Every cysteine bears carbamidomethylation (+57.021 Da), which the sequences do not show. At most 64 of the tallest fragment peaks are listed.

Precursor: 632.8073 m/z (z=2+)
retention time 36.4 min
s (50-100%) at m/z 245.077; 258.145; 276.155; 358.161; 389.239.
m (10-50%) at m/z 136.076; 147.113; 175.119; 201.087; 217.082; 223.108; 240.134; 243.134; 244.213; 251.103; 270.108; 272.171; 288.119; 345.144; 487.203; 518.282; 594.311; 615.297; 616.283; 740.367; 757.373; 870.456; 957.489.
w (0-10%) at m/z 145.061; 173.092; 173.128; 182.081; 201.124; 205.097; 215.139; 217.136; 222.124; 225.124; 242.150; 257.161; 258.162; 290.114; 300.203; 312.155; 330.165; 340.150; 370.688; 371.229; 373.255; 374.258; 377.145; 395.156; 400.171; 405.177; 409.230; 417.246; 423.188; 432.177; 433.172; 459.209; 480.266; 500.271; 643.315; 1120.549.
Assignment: GSYSIYNAHPR
Est. probability: 99%
Also possible: n/a
Modified residues: none
Theoretical neutral mass: 1263.5996 Da
Share of listed intensity explained: 17%
Bond coverage: 9 of 10
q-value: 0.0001
Precursor neutral mass: 1263.600 Da
Fragment ions: 136.076: Imm-Y, 145.061: b2, 175.119: y1, 272.171: y2, 290.114: b3-H2O, 377.145: b4-H2O, 395.156: b4, 409.230: y3, 480.266: y4, 594.311: y5, 757.373: y6, 870.456: y7, 957.489: y8, 1120.549: y9

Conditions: Species of origin: Entamoeba histolytica HM-1:IMSS. enzyme=trypsin. Acquisition instrument: Orbitrap Fusion Lumos.